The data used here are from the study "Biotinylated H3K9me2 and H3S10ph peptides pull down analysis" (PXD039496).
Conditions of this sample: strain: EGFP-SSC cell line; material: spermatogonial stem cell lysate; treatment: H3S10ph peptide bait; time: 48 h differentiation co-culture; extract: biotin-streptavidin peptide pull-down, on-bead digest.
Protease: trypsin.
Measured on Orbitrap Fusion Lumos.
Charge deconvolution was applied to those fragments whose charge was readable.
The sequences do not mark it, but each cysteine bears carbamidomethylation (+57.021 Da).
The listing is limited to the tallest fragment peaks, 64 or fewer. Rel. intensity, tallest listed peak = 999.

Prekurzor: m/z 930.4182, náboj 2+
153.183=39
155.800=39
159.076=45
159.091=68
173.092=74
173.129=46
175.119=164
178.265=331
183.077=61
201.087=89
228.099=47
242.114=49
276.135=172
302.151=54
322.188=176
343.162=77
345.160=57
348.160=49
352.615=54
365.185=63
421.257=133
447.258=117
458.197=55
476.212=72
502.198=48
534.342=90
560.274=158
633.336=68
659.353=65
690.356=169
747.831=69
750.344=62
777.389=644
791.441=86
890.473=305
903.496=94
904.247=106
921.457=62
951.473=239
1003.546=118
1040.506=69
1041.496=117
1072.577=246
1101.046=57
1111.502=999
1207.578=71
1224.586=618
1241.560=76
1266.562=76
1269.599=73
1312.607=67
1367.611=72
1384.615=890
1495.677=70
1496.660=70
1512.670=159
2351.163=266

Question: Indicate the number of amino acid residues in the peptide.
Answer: Number of residues: 14.

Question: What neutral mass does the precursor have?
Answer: It comes to 1858.822 Da, via (m/z − 1.00728) × 2.

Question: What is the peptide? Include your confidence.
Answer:
  EAFQCICCQELVFR, 0.99

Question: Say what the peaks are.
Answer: 173.092 = a(2) | 175.119 = y(1) | 183.077 = b(2)-H2O | 201.087 = b(2) | 276.135 = int(FQ) | 322.188 = y(2) | 421.257 = y(3) | 476.212 = b(4) | 534.342 = y(4) | 747.831 = y(11)-H2O++ | 791.441 = y(6) | 951.473 = y(7) | 1111.502 = y(8) | 1224.586 = y(9) | 1384.615 = y(10) | 1512.670 = y(11)

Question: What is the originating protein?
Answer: E3 ubiquitin-protein ligase UHRF1 (Uhrf1, Q8VDF2), residues 709 to 722.